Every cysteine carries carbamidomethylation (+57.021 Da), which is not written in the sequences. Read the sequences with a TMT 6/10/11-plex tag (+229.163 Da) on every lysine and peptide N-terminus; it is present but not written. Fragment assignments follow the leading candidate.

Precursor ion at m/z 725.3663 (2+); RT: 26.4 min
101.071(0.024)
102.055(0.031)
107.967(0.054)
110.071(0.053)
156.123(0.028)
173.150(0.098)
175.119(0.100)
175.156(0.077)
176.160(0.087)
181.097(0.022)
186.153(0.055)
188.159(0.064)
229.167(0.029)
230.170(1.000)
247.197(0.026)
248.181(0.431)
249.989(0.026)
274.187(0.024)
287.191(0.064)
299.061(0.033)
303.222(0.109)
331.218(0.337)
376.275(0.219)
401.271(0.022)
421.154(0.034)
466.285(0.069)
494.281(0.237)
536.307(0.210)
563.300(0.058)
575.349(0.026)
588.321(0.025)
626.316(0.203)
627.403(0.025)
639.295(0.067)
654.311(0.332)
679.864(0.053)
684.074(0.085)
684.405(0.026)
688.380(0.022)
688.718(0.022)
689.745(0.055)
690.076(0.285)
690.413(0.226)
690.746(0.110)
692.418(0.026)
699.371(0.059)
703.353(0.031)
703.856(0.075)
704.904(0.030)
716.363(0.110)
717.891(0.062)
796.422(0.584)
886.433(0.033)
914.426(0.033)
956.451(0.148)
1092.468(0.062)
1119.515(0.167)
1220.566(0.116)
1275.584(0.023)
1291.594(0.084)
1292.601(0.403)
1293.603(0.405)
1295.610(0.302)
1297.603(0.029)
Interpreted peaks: 376.275 -> y1 +K | 536.307 -> y2 +C | 699.371 -> y3 +Y | 796.422 -> y4 +P | 956.451 -> y5 +C | 1119.515 -> y6 +Y | 331.218 -> b1 +T | 494.281 -> b2 +Y | 654.311 -> b3 +C | 914.426 -> b5 +PY | 303.222 -> a1 | 466.285 -> a2 | 626.316 -> a3 | 886.433 -> a5 | 716.363 -> parent-H2O++ | 421.154 -> internal YCP | 230.170 -> tag ion
Possible peptides:
#1 TYCPYCK (confident, 99%)
Elemental formula: C59[13C]8H102N12[15N]2O17S2; Theoretical neutral mass: 1448.7198 Da; Share of listed intensity explained: 49%; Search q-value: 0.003; Source protein: Glutaredoxin-2, mitochondrial (A0A455KW76); Observed mass: 1448.718 Da

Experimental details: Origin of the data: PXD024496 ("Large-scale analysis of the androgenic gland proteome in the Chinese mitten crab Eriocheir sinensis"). Organism(s): Eriocheir sinensis. Sample conditions: material: androgenic gland. Digestion enzyme: trypsin. MS2 spectra: HCD, acquired on Q Exactive HF.